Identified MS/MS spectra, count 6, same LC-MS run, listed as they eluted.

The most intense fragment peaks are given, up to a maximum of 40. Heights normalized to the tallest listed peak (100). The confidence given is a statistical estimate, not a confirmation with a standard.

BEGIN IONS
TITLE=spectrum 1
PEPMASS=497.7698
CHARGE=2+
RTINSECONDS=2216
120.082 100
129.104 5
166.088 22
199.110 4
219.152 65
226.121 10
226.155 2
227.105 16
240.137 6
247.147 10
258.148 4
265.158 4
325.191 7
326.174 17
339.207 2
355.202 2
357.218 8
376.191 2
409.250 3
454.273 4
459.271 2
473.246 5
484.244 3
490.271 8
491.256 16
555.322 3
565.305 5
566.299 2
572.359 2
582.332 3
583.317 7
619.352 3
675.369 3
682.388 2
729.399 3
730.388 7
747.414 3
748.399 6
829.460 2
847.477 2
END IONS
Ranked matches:
- FVEKPQ(deam)VF 99%
Annotated peaks:
F immonium	120.082
a2	219.152
y1	166.088
internal PQ(deam)V	326.174
internal PQ(deam)	227.105
y4	491.256
b2	247.147
internal VEK	357.218
b6	730.388
y6	748.399
internal EK-H2O	240.137
y4-H2O	473.246
internal EK	258.148
internal PQ(deam)-CO	199.110
internal VEKP	454.273
y2	265.158
y5	619.352
internal EKPQ(deam)	484.244
internal VEK-H2O	339.207
b3	376.191
b7	829.460
internal EKP	355.202

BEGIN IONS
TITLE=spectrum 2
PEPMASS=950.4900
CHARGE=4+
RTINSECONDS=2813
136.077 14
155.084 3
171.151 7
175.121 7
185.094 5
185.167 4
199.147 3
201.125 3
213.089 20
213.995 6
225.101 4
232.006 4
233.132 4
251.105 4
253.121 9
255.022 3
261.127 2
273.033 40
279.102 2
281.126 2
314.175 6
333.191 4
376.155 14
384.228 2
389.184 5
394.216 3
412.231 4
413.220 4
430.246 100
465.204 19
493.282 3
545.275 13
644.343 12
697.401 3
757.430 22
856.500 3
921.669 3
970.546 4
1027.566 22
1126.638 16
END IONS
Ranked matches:
- GM(ox)C(cam)LFLQSLRQKQPERLC(cam)SGPGIVGNVLVDPSAR 90%
Annotated peaks:
y4	430.246
y7	757.430
y10	1027.566
internal DP	213.089
y11	1126.638
y5	545.275
y6	644.343
y1	175.121
internal PS	185.094
y4-H2O	412.231
y4-NH3	413.220
y9	970.546
y3	333.191
y8	856.500
internal GP	155.084
internal SL	201.125
y14++	697.401
internal IVGN	384.228

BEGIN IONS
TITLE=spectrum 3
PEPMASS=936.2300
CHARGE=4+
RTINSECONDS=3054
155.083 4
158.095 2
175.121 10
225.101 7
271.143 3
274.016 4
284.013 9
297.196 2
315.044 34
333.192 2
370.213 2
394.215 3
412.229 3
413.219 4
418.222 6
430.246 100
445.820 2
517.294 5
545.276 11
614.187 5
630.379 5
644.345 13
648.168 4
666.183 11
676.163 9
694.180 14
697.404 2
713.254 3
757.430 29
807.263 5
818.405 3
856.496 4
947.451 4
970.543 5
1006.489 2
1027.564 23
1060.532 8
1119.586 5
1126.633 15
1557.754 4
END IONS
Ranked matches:
- M(ox)C(cam)LFLQSLRQKQPERLC(cam)SGPGIVGNVLVDPSAR 90%
Annotated peaks:
y4	430.246
y7	757.430
y10	1027.564
y11	1126.633
y6	644.345
y5	545.276
y1	175.121
y9	970.543
y4-NH3	413.219
internal GP	155.083
y8	856.496
internal VGN	271.143
y7-H2O++	370.213
y14++	697.404
y3	333.192
y1-NH3	158.095

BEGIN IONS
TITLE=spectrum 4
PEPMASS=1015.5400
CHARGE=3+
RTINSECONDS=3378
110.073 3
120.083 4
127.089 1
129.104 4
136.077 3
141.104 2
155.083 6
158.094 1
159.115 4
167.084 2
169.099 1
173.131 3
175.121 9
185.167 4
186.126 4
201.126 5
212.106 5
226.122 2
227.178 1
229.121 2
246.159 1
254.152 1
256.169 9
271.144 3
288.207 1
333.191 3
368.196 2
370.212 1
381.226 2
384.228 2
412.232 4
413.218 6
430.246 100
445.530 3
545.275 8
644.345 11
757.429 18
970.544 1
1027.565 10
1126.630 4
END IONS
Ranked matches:
- (pyro)-QSLRQKQPERLC(cam)SGPGIVGNVLVDPSAR 90%
Annotated peaks:
y4	430.246
y7	757.429
y6	644.345
y10	1027.565
y1	175.121
y5	545.275
y4-NH3	413.218
internal GP	155.083
internal GPG	212.106
internal SL	201.126
y11	1126.630
y4-H2O	412.232
internal SL-CO	173.131
internal VGN	271.144
y3	333.191
internal IVGN	384.228
b4-NH3++	226.122
y7-H2O++	370.212
y1-NH3	158.094
internal GP-CO	127.089
y2	246.159
y9	970.544

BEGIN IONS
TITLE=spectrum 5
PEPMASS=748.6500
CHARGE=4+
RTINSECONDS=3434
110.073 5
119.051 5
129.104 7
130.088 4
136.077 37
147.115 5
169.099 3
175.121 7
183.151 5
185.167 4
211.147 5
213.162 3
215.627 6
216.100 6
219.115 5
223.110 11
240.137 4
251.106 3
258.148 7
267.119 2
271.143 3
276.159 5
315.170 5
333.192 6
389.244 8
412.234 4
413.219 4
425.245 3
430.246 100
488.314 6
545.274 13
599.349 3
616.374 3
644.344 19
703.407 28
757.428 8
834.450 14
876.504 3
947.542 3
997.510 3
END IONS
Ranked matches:
- LHQVEALAAAGVDHVILAVSYMSQVLEK 90%
Annotated peaks:
Y immonium	136.077
y6	703.407
y7	834.450
y3	389.244
y2-H2O	258.148
y1-H2O	129.104
y4	488.314
internal SQV	315.170
y2	276.159
H immonium	110.073
y1	147.115
y1-NH3	130.088
y5	616.374
y8	997.510
y5-NH3	599.349
internal AAAG	271.143

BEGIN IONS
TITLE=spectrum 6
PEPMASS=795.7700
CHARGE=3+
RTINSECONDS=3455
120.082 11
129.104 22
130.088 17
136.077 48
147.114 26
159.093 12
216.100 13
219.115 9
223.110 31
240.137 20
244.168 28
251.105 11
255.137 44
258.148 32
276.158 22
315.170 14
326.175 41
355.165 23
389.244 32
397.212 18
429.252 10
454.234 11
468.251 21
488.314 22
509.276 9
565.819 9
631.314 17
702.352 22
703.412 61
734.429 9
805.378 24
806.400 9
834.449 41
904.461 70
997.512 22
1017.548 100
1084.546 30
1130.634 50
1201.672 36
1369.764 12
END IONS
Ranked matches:
- ALAAAGVDHVILAVSYMSQVLEK 90%
Annotated peaks:
y6	703.412
Y immonium	136.077
y7	834.449
y2-H2O	258.148
y3	389.244
y9	1084.546
y1	147.114
y1-H2O	129.104
y4	488.314
y2	276.158
y8	997.512
y1-NH3	130.088
internal SQV	315.170

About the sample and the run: Sample species: Homo sapiens. Frag. method: HCD.